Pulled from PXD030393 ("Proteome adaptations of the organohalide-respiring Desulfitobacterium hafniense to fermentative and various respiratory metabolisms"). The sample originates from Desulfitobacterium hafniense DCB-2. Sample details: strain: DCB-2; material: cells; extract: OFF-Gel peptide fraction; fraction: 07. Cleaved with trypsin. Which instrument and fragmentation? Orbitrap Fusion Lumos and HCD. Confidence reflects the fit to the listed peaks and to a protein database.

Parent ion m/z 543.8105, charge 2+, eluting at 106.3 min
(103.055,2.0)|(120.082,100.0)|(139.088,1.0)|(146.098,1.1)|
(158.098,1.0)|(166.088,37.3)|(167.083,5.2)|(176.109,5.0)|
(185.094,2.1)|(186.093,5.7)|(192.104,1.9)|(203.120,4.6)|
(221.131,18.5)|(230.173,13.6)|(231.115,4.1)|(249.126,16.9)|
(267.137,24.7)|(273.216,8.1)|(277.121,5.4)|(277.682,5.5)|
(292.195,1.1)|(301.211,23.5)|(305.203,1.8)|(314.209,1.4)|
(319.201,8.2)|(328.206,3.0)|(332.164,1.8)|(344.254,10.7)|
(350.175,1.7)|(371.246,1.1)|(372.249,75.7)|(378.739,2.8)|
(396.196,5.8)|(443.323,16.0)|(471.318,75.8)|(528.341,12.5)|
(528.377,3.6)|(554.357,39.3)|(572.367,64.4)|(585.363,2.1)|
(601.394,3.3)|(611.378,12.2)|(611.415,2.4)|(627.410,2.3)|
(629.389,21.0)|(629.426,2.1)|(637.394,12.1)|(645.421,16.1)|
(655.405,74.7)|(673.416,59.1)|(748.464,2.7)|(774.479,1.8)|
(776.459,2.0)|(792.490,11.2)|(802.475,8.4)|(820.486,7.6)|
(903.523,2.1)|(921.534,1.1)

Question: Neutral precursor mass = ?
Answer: Applying (m/z − 1.00728) × 2 yields 1085.606 Da.

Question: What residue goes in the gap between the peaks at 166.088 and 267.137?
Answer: The step is 101.049; threonine (T) has residue mass 101.048 and matches it.

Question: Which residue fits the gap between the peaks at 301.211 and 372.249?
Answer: The gap equals 71.038 and corresponds to alanine (A), which has a residue mass of 71.037.

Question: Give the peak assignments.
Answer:
y1 +F: 166.088
y2 +T: 267.137
b1 +(+229.16)-A: 301.211
b2 +A: 372.249
b3 +V: 471.318
b4 +T: 572.367
b5 +T: 673.416
b6 +F: 820.486
b7 +T: 921.534
y2-H2O: 249.126
y3-H2O: 396.196
b4-H2O: 554.357
b5-H2O: 655.405
b6-H2O: 802.475
b7-H2O: 903.523
a1: 273.216
a2: 344.254
a3: 443.323
a5: 645.421
a6: 792.490
int(TTF-H2O): 332.164
int(TTF): 350.175
immonium F: 120.082
whole tag: 230.173

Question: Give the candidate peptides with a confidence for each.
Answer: (+229.16)-AAVTTFTF
Reliability: very strong